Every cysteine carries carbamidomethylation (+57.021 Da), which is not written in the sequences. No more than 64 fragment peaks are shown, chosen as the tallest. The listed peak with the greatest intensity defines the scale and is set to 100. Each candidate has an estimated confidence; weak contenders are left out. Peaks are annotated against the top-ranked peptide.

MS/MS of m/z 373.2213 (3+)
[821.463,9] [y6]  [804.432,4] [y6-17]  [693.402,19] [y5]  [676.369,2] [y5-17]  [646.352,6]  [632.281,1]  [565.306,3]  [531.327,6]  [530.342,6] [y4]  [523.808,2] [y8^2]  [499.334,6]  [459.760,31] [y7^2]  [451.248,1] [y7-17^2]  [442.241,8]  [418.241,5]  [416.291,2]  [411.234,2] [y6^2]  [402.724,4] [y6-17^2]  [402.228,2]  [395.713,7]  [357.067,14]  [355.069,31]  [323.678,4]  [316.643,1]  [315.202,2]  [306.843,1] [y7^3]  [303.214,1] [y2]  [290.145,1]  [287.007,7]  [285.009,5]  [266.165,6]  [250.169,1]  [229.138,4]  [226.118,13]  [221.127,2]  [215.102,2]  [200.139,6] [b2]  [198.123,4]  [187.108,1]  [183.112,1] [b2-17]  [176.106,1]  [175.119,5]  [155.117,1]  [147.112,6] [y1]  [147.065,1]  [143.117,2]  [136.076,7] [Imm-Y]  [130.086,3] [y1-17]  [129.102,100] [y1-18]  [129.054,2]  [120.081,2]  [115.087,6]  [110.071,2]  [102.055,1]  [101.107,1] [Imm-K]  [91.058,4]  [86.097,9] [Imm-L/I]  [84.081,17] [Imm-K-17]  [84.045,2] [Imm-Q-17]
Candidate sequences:
  AKPQYNLRK (99%)
Mods: none
Share of listed intensity explained: 58%
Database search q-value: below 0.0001
Residues whose order the peaks leave open: N6-L7

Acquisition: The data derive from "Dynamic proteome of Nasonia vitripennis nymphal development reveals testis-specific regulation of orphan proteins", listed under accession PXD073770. Sample species: Nasonia vitripennis. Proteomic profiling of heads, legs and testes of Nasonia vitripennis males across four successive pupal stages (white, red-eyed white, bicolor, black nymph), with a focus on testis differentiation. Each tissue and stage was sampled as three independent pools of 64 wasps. The proteins underwent trypsin digestion. The mass spectrometer used for acquisition was Q Exactive HF.